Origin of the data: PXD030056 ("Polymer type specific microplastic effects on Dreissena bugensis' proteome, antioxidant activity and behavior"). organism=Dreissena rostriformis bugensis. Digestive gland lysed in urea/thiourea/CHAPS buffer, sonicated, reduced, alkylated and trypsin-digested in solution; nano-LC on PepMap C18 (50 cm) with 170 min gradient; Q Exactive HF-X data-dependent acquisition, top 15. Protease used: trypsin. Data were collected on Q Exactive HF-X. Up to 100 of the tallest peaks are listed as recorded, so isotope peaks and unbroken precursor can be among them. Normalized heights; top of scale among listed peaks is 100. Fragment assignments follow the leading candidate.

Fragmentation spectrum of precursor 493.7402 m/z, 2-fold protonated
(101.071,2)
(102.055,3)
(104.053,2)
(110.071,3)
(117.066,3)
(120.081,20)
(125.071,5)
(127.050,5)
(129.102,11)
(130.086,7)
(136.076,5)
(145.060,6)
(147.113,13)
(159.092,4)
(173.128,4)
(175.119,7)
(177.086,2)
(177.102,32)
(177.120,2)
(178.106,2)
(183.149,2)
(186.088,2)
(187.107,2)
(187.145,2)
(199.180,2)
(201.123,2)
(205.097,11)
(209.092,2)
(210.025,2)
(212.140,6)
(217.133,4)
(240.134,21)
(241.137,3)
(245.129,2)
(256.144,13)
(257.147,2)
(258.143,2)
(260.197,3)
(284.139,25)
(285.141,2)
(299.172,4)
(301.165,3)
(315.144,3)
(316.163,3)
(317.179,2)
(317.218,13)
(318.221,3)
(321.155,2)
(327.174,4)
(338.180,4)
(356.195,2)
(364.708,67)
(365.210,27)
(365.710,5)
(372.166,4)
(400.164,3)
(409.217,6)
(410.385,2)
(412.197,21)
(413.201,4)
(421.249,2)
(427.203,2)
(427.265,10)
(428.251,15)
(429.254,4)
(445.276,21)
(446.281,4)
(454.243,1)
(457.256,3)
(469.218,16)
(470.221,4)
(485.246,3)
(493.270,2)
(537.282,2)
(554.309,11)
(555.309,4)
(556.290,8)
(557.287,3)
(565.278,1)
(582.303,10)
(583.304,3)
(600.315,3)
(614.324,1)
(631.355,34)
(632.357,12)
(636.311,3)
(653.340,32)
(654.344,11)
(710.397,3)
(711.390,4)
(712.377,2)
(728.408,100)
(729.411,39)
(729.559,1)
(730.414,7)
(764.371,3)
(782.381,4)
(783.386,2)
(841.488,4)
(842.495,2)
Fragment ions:
mz,ion
177.102,a2
653.340,y5
120.081,Imm-F
654.344,y5 isotope
205.097,b2
556.290,y4
175.119,y1
409.217,y3
136.076,Imm-Y
338.180,y2
782.381,y6
327.174,y5++
102.055,Imm-E
764.371,y6-H2O
316.163,int(PFA)
636.311,y5-NH3
321.155,y2-NH3
178.106,a2 isotope
783.386,y6 isotope
Candidate peptides:
* GFEPFAYR, almost certain
PTMs: none; Calculated monoisotopic mass: 985.4658 Da; Precursor mass error: +0.1 ppm; Matched intensity: 20%; Bonds covered: 6 of 7; Protein: 4-hydroxyphenylpyruvate dioxygenase (DPMN_100231, A0A9D4LGE7); Order not shown by the fragments: G1-F2